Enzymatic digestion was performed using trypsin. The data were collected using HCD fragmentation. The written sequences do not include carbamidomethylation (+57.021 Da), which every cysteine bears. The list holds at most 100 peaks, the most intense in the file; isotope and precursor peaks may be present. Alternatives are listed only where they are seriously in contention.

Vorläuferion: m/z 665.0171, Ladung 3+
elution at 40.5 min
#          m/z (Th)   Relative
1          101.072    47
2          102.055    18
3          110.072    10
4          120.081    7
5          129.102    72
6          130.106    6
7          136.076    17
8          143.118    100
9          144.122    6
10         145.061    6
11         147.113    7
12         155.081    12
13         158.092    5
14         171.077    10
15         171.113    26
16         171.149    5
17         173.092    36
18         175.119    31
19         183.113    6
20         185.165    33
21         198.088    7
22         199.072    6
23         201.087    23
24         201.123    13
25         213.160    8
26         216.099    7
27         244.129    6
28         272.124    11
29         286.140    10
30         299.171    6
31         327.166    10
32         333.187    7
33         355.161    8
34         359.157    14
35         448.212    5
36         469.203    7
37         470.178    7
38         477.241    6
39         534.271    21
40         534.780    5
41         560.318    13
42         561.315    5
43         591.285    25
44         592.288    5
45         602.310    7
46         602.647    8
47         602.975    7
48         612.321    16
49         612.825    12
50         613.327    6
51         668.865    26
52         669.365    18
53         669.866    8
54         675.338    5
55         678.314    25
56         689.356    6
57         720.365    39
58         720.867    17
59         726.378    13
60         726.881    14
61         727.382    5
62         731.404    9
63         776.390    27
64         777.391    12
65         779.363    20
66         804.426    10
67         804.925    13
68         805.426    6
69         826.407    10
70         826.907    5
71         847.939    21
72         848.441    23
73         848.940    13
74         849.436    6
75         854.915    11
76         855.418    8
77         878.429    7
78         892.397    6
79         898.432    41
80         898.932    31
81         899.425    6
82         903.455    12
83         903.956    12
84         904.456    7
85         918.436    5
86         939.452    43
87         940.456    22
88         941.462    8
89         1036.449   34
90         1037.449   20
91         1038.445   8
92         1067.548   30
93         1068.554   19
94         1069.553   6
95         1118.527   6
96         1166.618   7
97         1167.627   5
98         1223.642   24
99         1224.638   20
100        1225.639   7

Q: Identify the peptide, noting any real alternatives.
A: GLQSGVDIGVKYSEKQER
Confidence: 99%

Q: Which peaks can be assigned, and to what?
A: 101.072 is imm(Q), 102.055 is imm(E), 136.076 is imm(Y), 143.118 is a2, 144.122 is a2 isotope, 158.092 is y1-NH3, 171.113 is b2, 175.119 is y1, 244.129 is SGV internal, 272.124 is GVD internal, 286.140 is DIG internal, 299.171 is b3, 359.157 is SGVD internal, 534.271 is y8^2+, 560.318 is y4, 612.321 is y10^2+, 612.825 is y10^2+ isotope, 613.327 is y10^2+ 2nd isotope, 668.865 is y11^2+, 669.365 is y11^2+ isotope, 669.866 is y11^2+ 2nd isotope, 689.356 is y5, 726.378 is y12^2+, 726.881 is y12^2+ isotope, 727.382 is y12^2+ 2nd isotope, 776.390 is y6, 777.391 is y6 isotope, 804.426 is y14^2+, 804.925 is y14^2+ isotope, 805.426 is y14^2+ 2nd isotope, 847.939 is y15^2+, 848.441 is y15^2+ isotope, 848.940 is y15^2+ 2nd isotope, 849.436 is y15^2+ 3rd isotope, 903.455 is y16-NH3^2+, 903.956 is y16-NH3^2+ isotope, 904.456 is y16-NH3^2+ 2nd isotope, 939.452 is y7, 940.456 is y7 isotope, 941.462 is y7 2nd isotope, 1067.548 is y8, 1068.554 is y8 isotope, 1069.553 is y8 2nd isotope, 1166.618 is y9, 1167.627 is y9 isotope, 1223.642 is y10, 1224.638 is y10 isotope, 1225.639 is y10 2nd isotope
Probable second peptide in the scan: AESGPDLRYEVTSGGGGTSR, 3+, precursor 665.98. Ions: 201.087 is b2, 477.241 is y5, 591.285 is y7, 678.314 is y8, 779.363 is y9, 826.407 is b8, 878.429 is y10